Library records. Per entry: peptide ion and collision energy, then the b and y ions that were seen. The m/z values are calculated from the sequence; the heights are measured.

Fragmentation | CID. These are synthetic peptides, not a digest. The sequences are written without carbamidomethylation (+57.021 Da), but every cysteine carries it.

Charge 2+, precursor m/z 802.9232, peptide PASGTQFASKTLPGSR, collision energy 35
[
m/z 256.129 intensiteit 1 <b3>
m/z 262.151 intensiteit 2 <y2>
m/z 313.151 intensiteit 8 <b4>
m/z 319.172 intensiteit 3 <y3>
m/z 414.198 intensiteit 30 <b5>
m/z 416.225 intensiteit 77 <y4>
m/z 423.246 intensiteit 20 <y8^2>
m/z 488.248 intensiteit 8 <b10^2>
m/z 529.309 intensiteit 32 <y5>
m/z 532.298 intensiteit 8 <y10^2>
m/z 542.257 intensiteit 17 <b6>
m/z 595.314 intensiteit 9 <b12^2>
m/z 596.328 intensiteit 5 <y11^2>
m/z 630.357 intensiteit 70 <y6>
m/z 643.841 intensiteit 13 <b13^2>
m/z 672.351 intensiteit 17 <b14^2>
m/z 675.362 intensiteit 21 <y13^2>
m/z 689.325 intensiteit 37 <b7>
m/z 715.867 intensiteit 13 <b15^2>
m/z 718.878 intensiteit 64 <y14^2>
m/z 754.397 intensiteit 30 <y15^2>
m/z 758.452 intensiteit 100 <y7>
m/z 760.362 intensiteit 25 <b8>
m/z 845.484 intensiteit 47 <y8>
m/z 847.394 intensiteit 8 <b9>
m/z 916.521 intensiteit 57 <y9>
m/z 975.489 intensiteit 20 <b10>
m/z 1063.589 intensiteit 41 <y10>
m/z 1076.537 intensiteit 11 <b11>
m/z 1189.621 intensiteit 47 <b12>
m/z 1191.648 intensiteit 17 <y11>
m/z 1286.674 intensiteit 3 <b13>
m/z 1292.696 intensiteit 13 <y12>
m/z 1343.695 intensiteit 3 <b14>
m/z 1349.717 intensiteit 1 <y13>
m/z 1430.727 intensiteit 4 <b15>
m/z 1436.749 intensiteit 2 <y14>
]

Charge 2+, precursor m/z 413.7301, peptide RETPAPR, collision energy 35
[
m/z 175.119 intensiteit 5 <y1>
m/z 271.158 intensiteit 1 <y5^2>
m/z 272.172 intensiteit 97 <y2>
m/z 286.151 intensiteit 1 <b2>
m/z 343.209 intensiteit 1 <y3>
m/z 387.199 intensiteit 1 <b3>
m/z 440.262 intensiteit 1 <y4>
m/z 484.251 intensiteit 1 <b4>
m/z 541.309 intensiteit 1 <y5>
m/z 555.289 intensiteit 100 <b5>
m/z 652.341 intensiteit 1 <b6>
m/z 670.352 intensiteit 1 <y6>
]

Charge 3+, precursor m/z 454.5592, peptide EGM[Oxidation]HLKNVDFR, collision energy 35
[
m/z 175.119 intensiteit 1 <y1>
m/z 187.071 intensiteit 1 <b2>
m/z 219.111 intensiteit 1 <y3^2>
m/z 236.086 intensiteit 1 <b4^2>
m/z 268.645 intensiteit 1 <y4^2>
m/z 322.187 intensiteit 100 <y2>
m/z 325.666 intensiteit 5 <y5^2>
m/z 334.107 intensiteit 1 <b3>
m/z 356.676 intensiteit 1 <b6^2>
m/z 389.714 intensiteit 9 <y6^2>
m/z 413.697 intensiteit 2 <b7^2>
m/z 437.214 intensiteit 19 <y3>
m/z 446.256 intensiteit 8 <y7^2>
m/z 463.232 intensiteit 1 <b8^2>
m/z 471.166 intensiteit 1 <b4>
m/z 514.785 intensiteit 6 <y8^2>
m/z 520.745 intensiteit 50 <b9^2>
m/z 536.283 intensiteit 6 <y4>
m/z 584.250 intensiteit 2 <b5>
m/z 588.303 intensiteit 1 <y9^2>
m/z 650.326 intensiteit 9 <y5>
m/z 712.345 intensiteit 2 <b6>
m/z 778.421 intensiteit 1 <y6>
m/z 925.456 intensiteit 1 <b8>
]

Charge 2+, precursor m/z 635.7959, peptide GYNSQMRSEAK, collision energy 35
[
m/z 218.150 intensiteit 22 <y2>
m/z 221.092 intensiteit 3 <b2>
m/z 335.135 intensiteit 2 <b3>
m/z 347.193 intensiteit 1 <y3>
m/z 361.187 intensiteit 1 <y6^2>
m/z 422.167 intensiteit 4 <b4>
m/z 425.216 intensiteit 1 <y7^2>
m/z 434.225 intensiteit 8 <y4>
m/z 462.703 intensiteit 1 <b8^2>
m/z 468.732 intensiteit 11 <y8^2>
m/z 525.753 intensiteit 32 <y9^2>
m/z 527.225 intensiteit 2 <b9^2>
m/z 550.226 intensiteit 2 <b5>
m/z 562.743 intensiteit 3 <b10^2>
m/z 590.326 intensiteit 10 <y5>
m/z 607.285 intensiteit 4 <y10^2>
m/z 681.266 intensiteit 1 <b6>
m/z 721.366 intensiteit 19 <y6>
m/z 837.367 intensiteit 9 <b7>
m/z 849.425 intensiteit 8 <y7>
m/z 924.399 intensiteit 4 <b8>
m/z 936.457 intensiteit 13 <y8>
m/z 1050.500 intensiteit 9 <y9>
m/z 1053.442 intensiteit 100 <b9>
m/z 1124.479 intensiteit 39 <b10>
]

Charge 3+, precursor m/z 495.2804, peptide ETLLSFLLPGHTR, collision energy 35
[
m/z 175.119 intensiteit 1 <y1>
m/z 207.116 intensiteit 1 <y3^2>
m/z 231.098 intensiteit 1 <b2>
m/z 235.627 intensiteit 1 <y4^2>
m/z 276.167 intensiteit 1 <y2>
m/z 284.154 intensiteit 22 <y5^2>
m/z 340.696 intensiteit 19 <y6^2>
m/z 344.182 intensiteit 1 <b3>
m/z 397.238 intensiteit 15 <y7^2>
m/z 413.226 intensiteit 1 <y3>
m/z 457.266 intensiteit 1 <b4>
m/z 470.247 intensiteit 1 <y4>
m/z 470.772 intensiteit 36 <y8^2>
m/z 514.288 intensiteit 100 <y9^2>
m/z 544.298 intensiteit 1 <b5>
m/z 567.300 intensiteit 8 <y5>
m/z 570.830 intensiteit 28 <y10^2>
m/z 627.372 intensiteit 9 <y11^2>
m/z 655.361 intensiteit 5 <b12^2>
m/z 677.896 intensiteit 1 <y12^2>
m/z 680.384 intensiteit 1 <y6>
m/z 691.366 intensiteit 1 <b6>
m/z 793.468 intensiteit 1 <y7>
m/z 804.450 intensiteit 1 <b7>
m/z 917.534 intensiteit 1 <b8>
m/z 940.536 intensiteit 1 <y8>
]

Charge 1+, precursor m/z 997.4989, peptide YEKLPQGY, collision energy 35
[
m/z 293.113 intensiteit 1 <b2>
m/z 367.161 intensiteit 2 <y3>
m/z 421.208 intensiteit 8 <b3>
m/z 464.214 intensiteit 100 <y4>
m/z 534.292 intensiteit 58 <b4>
m/z 577.298 intensiteit 24 <y5>
m/z 631.345 intensiteit 2 <b5>
m/z 705.393 intensiteit 26 <y6>
m/z 759.404 intensiteit 12 <b6>
m/z 816.425 intensiteit 13 <b7>
m/z 834.436 intensiteit 3 <y7>
]

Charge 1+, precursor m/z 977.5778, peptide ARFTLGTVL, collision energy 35
[
m/z 332.218 intensiteit 1 <y3>
m/z 375.214 intensiteit 5 <b3>
m/z 389.239 intensiteit 2 <y4>
m/z 476.262 intensiteit 13 <b4>
m/z 502.324 intensiteit 9 <y5>
m/z 589.346 intensiteit 13 <b5>
m/z 603.371 intensiteit 3 <y6>
m/z 646.367 intensiteit 13 <b6>
m/z 747.415 intensiteit 32 <b7>
m/z 750.440 intensiteit 3 <y7>
m/z 846.483 intensiteit 100 <b8>
m/z 906.541 intensiteit 6 <y8>
]

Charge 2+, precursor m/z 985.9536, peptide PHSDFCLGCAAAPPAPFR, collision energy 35
[
m/z 322.151 intensiteit 1 <b3>
m/z 322.187 intensiteit 1 <y2>
m/z 419.240 intensiteit 7 <y3>
m/z 437.178 intensiteit 3 <b4>
m/z 449.251 intensiteit 1 <y9^2>
m/z 490.277 intensiteit 2 <y4>
m/z 529.266 intensiteit 1 <y10^2>
m/z 573.229 intensiteit 1 <b10^2>
m/z 584.246 intensiteit 2 <b5>
m/z 587.330 intensiteit 4 <y5>
m/z 614.319 intensiteit 1 <y12^2>
m/z 644.266 intensiteit 1 <b12^2>
m/z 684.383 intensiteit 100 <y6>
m/z 692.792 intensiteit 1 <b13^2>
m/z 694.334 intensiteit 1 <y13^2>
m/z 741.319 intensiteit 1 <b14^2>
m/z 744.277 intensiteit 4 <b6>
m/z 755.420 intensiteit 19 <y7>
m/z 825.364 intensiteit 1 <b16^2>
m/z 825.382 intensiteit 1 <y15^2>
m/z 826.457 intensiteit 8 <y8>
m/z 857.361 intensiteit 11 <b7>
m/z 868.898 intensiteit 1 <y16^2>
m/z 897.494 intensiteit 7 <y9>
m/z 898.898 intensiteit 7 <b17^2>
m/z 914.383 intensiteit 4 <b8>
m/z 937.427 intensiteit 12 <y17^2>
m/z 1057.525 intensiteit 5 <y10>
m/z 1074.413 intensiteit 6 <b9>
m/z 1114.546 intensiteit 17 <y11>
m/z 1145.450 intensiteit 5 <b10>
m/z 1216.487 intensiteit 14 <b11>
m/z 1227.630 intensiteit 6 <y12>
m/z 1287.525 intensiteit 87 <b12>
m/z 1384.577 intensiteit 3 <b13>
m/z 1387.661 intensiteit 9 <y13>
m/z 1481.630 intensiteit 1 <b14>
m/z 1534.729 intensiteit 7 <y14>
m/z 1552.667 intensiteit 7 <b15>
m/z 1649.720 intensiteit 3 <b16>
m/z 1649.756 intensiteit 3 <y15>
m/z 1736.788 intensiteit 12 <y16>
m/z 1796.788 intensiteit 2 <b17>
]

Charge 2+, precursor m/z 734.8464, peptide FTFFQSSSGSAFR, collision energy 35
[
m/z 249.123 intensiteit 6 <b2>
m/z 322.187 intensiteit 11 <y2>
m/z 356.175 intensiteit 1 <y7^2>
m/z 393.224 intensiteit 13 <y3>
m/z 396.192 intensiteit 12 <b3>
m/z 463.720 intensiteit 7 <y9^2>
m/z 480.257 intensiteit 20 <y4>
m/z 537.254 intensiteit 43 <y10^2>
m/z 537.278 intensiteit 43 <y5>
m/z 543.260 intensiteit 15 <b4>
m/z 610.788 intensiteit 52 <y11^2>
m/z 624.310 intensiteit 44 <y6>
m/z 661.312 intensiteit 7 <y12^2>
m/z 671.319 intensiteit 34 <b5>
m/z 711.342 intensiteit 50 <y7>
m/z 758.351 intensiteit 10 <b6>
m/z 798.374 intensiteit 100 <y8>
m/z 845.383 intensiteit 6 <b7>
m/z 926.433 intensiteit 67 <y9>
m/z 932.415 intensiteit 9 <b8>
m/z 989.436 intensiteit 8 <b9>
m/z 1073.501 intensiteit 54 <y10>
m/z 1076.468 intensiteit 7 <b10>
m/z 1147.505 intensiteit 5 <b11>
m/z 1220.569 intensiteit 26 <y11>
m/z 1294.574 intensiteit 8 <b12>
m/z 1321.617 intensiteit 3 <y12>
]

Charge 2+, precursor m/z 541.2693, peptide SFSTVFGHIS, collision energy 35
[
m/z 219.134 intensiteit 4 <y2>
m/z 235.108 intensiteit 39 <b2>
m/z 322.140 intensiteit 10 <b3>
m/z 330.179 intensiteit 5 <y6^2>
m/z 356.193 intensiteit 4 <y3>
m/z 413.214 intensiteit 35 <y4>
m/z 423.187 intensiteit 26 <b4>
m/z 424.219 intensiteit 14 <y8^2>
m/z 488.748 intensiteit 39 <b9^2>
m/z 497.753 intensiteit 9 <y9^2>
m/z 522.256 intensiteit 44 <b5>
m/z 560.283 intensiteit 96 <y5>
m/z 659.351 intensiteit 100 <y6>
m/z 669.324 intensiteit 10 <b6>
m/z 726.346 intensiteit 1 <b7>
m/z 760.399 intensiteit 23 <y7>
m/z 847.431 intensiteit 87 <y8>
m/z 863.405 intensiteit 8 <b8>
m/z 976.489 intensiteit 6 <b9>
m/z 994.499 intensiteit 1 <y9>
]

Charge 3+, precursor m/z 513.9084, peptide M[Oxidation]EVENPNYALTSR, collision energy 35
[
m/z 175.119 intensiteit 11 <y1>
m/z 182.103 intensiteit 1 <y3^2>
m/z 238.645 intensiteit 2 <y4^2>
m/z 262.151 intensiteit 51 <y2>
m/z 274.164 intensiteit 3 <y5^2>
m/z 277.085 intensiteit 6 <b2>
m/z 355.695 intensiteit 8 <y6^2>
m/z 363.199 intensiteit 17 <y3>
m/z 376.154 intensiteit 11 <b3>
m/z 412.717 intensiteit 11 <y7^2>
m/z 461.243 intensiteit 34 <y8^2>
m/z 476.283 intensiteit 59 <y4>
m/z 505.196 intensiteit 100 <b4>
m/z 518.265 intensiteit 2 <y9^2>
m/z 547.320 intensiteit 59 <y5>
m/z 582.786 intensiteit 4 <y10^2>
m/z 619.239 intensiteit 59 <b5>
m/z 632.320 intensiteit 8 <y11^2>
m/z 696.841 intensiteit 27 <y12^2>
m/z 710.383 intensiteit 27 <y6>
m/z 716.292 intensiteit 2 <b6>
m/z 824.426 intensiteit 30 <y7>
m/z 830.335 intensiteit 45 <b7>
m/z 921.479 intensiteit 1 <y8>
m/z 993.398 intensiteit 7 <b8>
m/z 1064.435 intensiteit 3 <b9>
]